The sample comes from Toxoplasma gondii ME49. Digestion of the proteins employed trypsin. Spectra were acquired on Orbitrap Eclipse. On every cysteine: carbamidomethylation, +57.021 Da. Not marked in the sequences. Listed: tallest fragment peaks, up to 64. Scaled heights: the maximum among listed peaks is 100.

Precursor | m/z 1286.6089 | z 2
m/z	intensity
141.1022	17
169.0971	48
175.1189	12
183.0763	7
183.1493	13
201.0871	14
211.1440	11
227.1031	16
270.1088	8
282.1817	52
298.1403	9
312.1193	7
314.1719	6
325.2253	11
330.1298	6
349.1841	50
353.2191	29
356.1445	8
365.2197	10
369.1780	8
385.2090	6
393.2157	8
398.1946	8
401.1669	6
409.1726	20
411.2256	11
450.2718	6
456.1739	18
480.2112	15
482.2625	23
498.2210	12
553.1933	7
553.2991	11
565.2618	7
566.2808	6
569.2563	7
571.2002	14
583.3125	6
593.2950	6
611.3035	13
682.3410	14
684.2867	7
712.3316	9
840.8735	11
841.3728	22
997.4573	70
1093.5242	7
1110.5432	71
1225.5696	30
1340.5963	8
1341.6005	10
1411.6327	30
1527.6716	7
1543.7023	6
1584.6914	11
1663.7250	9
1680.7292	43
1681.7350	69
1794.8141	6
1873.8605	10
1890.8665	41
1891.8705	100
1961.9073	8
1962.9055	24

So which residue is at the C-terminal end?
R, that is, arginine.

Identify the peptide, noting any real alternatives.
EAEPALAPLPGDADDLPSTFTDSSR, 99%

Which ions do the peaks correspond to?
175.1189 → y1
349.1841 → y3
565.2618 → y5
712.3316 → y6
997.4573 → y9
1110.5432 → y10
1225.5696 → y11
1340.5963 → y12
1411.6327 → y13
1680.7292 → y16
840.8735 → y16 2+
1890.8665 → y18
1961.9073 → y19
201.0871 → b2
330.1298 → b3
498.2210 → b5
611.3035 → b6
682.3410 → b7
1093.5242 → y10-NH3
1873.8605 → y18-NH3
183.0763 → b2-H2O
312.1193 → b3-H2O
409.1726 → b4-H2O
480.2112 → b5-H2O
593.2950 → b6-H2O
583.3125 → a6
141.1022 → int(PA-CO)
169.0971 → int(PA)
183.1493 → int(PL-CO)
211.1440 → int(PL)
227.1031 → int(EP)
270.1088 → int(PGD)
282.1817 → int(PAL)
298.1403 → int(AEP)
353.2191 → int(PALA)
365.2197 → int(PLPG)
369.1780 → int(AEPA)
411.2256 → int(EPAL)
450.2718 → int(PALAP)
456.1739 → int(PGDAD)
571.2002 → int(PGDADD)
841.3728 → y16 2+ isotope
1341.6005 → y12 isotope
1681.7350 → y16 isotope

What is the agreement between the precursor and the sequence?
That is an error of +2.2 ppm, since the calculated m/z is 1286.6061.

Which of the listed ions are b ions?
b2, b3, b5, b6 and b7.